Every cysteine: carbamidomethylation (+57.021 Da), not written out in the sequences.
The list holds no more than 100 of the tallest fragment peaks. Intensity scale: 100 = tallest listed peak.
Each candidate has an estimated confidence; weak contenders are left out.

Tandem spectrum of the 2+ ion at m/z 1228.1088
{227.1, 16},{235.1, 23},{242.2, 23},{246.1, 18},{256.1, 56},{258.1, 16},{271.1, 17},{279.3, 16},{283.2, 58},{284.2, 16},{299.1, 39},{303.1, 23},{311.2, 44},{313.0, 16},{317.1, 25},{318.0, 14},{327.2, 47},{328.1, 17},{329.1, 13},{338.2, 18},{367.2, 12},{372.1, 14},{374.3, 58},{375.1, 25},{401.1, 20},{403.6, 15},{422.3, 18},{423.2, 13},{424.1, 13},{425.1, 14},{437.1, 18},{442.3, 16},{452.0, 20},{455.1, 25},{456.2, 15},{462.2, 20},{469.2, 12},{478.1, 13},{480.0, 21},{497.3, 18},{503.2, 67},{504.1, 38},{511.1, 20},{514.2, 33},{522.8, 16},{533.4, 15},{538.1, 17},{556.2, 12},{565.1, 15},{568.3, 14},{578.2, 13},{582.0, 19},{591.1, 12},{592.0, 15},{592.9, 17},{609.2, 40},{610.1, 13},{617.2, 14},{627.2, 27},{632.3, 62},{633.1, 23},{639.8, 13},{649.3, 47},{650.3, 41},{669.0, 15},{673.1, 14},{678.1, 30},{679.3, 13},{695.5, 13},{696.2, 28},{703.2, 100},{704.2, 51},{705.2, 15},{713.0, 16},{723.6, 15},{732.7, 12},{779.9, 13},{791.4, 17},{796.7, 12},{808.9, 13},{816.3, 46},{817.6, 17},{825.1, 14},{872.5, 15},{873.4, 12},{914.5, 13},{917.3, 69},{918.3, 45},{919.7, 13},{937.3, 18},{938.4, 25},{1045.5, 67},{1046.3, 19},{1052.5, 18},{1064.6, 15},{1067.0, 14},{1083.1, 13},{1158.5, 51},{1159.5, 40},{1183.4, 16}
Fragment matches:
a2	283.2
y2	303.1
b2	311.2
y3	374.3
b4-H2O	437.1
b4	455.1
y4	503.2
b5-H2O	538.1
b5	556.2
b6-H2O	609.2
b6-H2O iso1	610.1
b6	627.2
y5	632.3
y5 iso1	633.1
b7-H2O	696.2
y6	703.2
y6 iso1	704.2
y7	816.3
b8-NH3	825.1
y8	917.3
y8 iso1	918.3
b9-H2O	937.3
b9-NH3	938.4
y9	1045.5
y9 iso1	1046.3
y10	1158.5
y10 iso1	1159.5
Sequence: YFSGTASQLGGIDLQTIAEEAQR - 0.99
PTMs: none; Formula: C106H167N29O38; Precursor error: +0.1 ppm; Backbone bonds with an ion: 13 of 22; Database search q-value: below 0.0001; Protein match: Glutamate synthase [NADPH] large chain (gltA, P39812); Protein positions: 748-770; Species: Bacillus subtilis

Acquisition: The sample was taken from Bacillus subtilis subsp. subtilis NCIB 3610 = ATCC 6051 = DSM 10. Sample conditions: strain: NCIB 3610; material: pellicle biofilm cells; time: 28 h. Enzyme used for proteolysis: trypsin. These are HCD spectra. Fragment m/z values are accurate only to about 0.5.